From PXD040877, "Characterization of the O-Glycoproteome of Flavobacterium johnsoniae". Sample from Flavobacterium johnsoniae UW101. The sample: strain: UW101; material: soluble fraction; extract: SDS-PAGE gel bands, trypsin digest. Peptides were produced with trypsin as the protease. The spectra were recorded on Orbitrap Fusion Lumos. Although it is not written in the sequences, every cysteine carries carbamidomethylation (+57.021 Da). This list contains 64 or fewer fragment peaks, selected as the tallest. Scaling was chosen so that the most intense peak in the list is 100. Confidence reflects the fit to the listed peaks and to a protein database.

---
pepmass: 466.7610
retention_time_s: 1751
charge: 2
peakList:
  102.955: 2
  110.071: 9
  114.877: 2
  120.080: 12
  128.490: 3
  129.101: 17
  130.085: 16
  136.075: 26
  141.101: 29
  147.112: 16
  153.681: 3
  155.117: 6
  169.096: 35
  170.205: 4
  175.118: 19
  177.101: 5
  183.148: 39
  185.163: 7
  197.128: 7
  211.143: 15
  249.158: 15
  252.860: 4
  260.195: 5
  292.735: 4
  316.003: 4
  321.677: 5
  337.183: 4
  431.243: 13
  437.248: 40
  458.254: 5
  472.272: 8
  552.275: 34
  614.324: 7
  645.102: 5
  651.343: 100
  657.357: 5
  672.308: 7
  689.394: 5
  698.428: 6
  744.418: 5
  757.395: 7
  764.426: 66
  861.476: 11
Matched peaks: 175.118 -> y1 +R, 437.248 -> y3 +YV, 552.275 -> y4 +D, 651.343 -> y5 +V, 764.426 -> y6 +I, 861.476 -> y7 +P, 431.243 -> y7++, 169.096 -> b2 +AP, 141.101 -> a2, 183.148 -> int(PI-CO), 211.143 -> int(PI), 136.075 -> imm Y
Leading candidate: APIVDYVR
Reliability: secure
Close rivals: n/a
Elemental formula: C43H69N11O12; Protein match: GCN5-related N-acetyltransferase (Fjoh_3310, A5FEN7); Protein positions: 84-91; Protein's organism: Flavobacterium johnsoniae; Observed mass: 931.507 Da; Residues whose order the peaks leave open: Y6-V7